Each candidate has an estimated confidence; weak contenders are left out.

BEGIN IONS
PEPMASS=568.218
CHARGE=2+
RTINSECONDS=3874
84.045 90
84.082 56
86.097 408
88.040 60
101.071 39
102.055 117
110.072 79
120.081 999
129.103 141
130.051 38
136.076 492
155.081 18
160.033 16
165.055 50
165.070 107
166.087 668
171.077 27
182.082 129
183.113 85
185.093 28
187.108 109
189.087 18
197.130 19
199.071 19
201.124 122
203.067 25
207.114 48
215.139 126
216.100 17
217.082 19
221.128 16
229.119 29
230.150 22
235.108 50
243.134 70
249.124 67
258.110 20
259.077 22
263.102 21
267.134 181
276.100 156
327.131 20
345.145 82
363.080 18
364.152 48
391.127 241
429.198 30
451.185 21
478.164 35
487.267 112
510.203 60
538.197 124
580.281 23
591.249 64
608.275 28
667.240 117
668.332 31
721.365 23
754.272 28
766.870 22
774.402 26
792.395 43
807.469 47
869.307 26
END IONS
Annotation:
* 166.09 = y1+
* 267.13 = y2+
* 276.10 = b2+
* 391.13 = b3+
* 538.20 = b4+
* 667.24 = b5+
* 754.27 = b6+
* 869.31 = b7+
* 249.12 = y2-H2O+
* 364.15 = y3-H2O+
* 451.19 = y4-H2O+
* 259.08 = b2-NH3+
* 327.13 = b3-CH4SO+
* 510.20 = a4+
* 189.09 = internal ES-CO
* 199.07 = internal ES-H2O
* 203.07 = internal SD
* 217.08 = internal ES
* 235.11 = internal DF-CO
* 263.10 = internal DF
* 84.05 = imm(E-H2O)
* 88.04 = imm(D)
* 101.07 = imm(Q)
* 102.06 = imm(E)
* 120.08 = imm(F)
What it could be:
- M[+15.9949]QDFESDTF [confident, 99%]
Modifications: oxidation on M1 | Calculated mass: 1134.4176 Da | Intensity explained: 53% | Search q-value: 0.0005 | Precursor neutral mass: 1134.421 Da | Stretches of unproven order: M1-Q2

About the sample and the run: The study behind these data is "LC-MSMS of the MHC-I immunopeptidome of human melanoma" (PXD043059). The biological source of the sample is Homo sapiens. The sample: extract: MHC class I immunoprecipitated peptides. The peptides under study were measured in the absence of a protease digestion step. Measured on orbitrap.